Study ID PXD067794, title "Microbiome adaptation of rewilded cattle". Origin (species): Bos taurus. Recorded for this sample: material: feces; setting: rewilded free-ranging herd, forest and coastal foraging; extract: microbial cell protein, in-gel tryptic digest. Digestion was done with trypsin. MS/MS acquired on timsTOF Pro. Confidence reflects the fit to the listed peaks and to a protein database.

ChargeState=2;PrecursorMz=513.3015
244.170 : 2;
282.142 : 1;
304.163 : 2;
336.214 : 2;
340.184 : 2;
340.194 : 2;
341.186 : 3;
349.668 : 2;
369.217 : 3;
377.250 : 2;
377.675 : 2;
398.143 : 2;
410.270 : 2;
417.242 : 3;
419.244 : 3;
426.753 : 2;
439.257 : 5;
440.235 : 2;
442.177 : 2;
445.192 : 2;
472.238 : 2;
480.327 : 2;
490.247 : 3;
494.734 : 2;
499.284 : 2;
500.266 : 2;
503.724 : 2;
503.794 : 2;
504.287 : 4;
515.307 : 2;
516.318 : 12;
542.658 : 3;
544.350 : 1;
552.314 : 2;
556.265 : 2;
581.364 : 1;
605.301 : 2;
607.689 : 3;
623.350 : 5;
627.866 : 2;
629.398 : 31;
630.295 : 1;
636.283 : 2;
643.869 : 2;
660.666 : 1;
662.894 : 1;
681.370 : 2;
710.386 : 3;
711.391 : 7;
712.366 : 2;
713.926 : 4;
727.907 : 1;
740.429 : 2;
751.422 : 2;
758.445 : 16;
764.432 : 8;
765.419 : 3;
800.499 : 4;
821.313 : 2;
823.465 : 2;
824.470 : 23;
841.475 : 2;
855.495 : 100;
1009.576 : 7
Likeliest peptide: GLPELVLER
Confidence in the match: 99%
Calculated monoisotopic mass: 1024.5917 Da; Bond coverage: 6 of 8; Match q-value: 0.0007; Protein match: NLR family pyrin domain containing 6 (NLRP6, A0ABI0P207); Position in protein: 626-634; Precursor neutral mass: 1024.588 Da
Matched peaks: 855.495 is y7, 629.398 is y5, 758.445 is y6, 516.318 is y4, 439.257 is int. PELV, 419.244 is y7-H2O^2, 417.242 is y3, 304.163 is y2, 499.284 is y4-NH3, 740.429 is y6-H2O